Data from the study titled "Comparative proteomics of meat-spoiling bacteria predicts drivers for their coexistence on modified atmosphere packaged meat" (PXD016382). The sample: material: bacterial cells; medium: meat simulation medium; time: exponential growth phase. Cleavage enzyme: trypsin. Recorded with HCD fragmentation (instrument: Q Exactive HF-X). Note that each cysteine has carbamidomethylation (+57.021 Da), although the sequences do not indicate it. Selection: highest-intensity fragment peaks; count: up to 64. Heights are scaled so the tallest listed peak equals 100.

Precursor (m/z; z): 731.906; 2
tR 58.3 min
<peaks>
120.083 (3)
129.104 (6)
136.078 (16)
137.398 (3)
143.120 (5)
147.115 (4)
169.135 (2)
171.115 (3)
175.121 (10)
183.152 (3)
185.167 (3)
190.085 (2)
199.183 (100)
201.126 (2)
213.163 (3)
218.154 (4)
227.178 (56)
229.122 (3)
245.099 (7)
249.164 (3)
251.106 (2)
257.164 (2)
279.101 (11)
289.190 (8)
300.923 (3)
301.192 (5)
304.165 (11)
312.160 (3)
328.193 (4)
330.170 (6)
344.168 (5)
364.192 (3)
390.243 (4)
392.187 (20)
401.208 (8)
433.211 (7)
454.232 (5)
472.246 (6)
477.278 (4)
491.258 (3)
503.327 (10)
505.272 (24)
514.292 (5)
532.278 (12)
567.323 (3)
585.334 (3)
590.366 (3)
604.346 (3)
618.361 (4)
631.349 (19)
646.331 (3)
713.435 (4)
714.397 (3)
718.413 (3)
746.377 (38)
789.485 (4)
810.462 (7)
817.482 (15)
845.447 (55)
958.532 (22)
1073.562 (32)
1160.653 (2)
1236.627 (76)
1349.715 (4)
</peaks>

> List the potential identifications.
1) IIYDIVDVVEER (99%)

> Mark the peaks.
136.078 immonium Y, 175.121 y1, 185.167 internal IV-CO, 199.183 a2, 201.126 internal DI-CO, 213.163 internal IV, 227.178 b2, 229.122 internal DI, 251.106 internal YD-CO, 279.101 internal YD, 304.165 y2, 328.193 internal DIV, 390.243 b3, 392.187 internal IYD, 433.211 y3, 477.278 a4, 491.258 internal YDIV, 505.272 b4, 532.278 y4, 590.366 a5, 618.361 b5, 631.349 y5, 746.377 y6, 845.447 y7, 958.532 y8, 1073.562 y9, 1236.627 y10, 1349.715 y11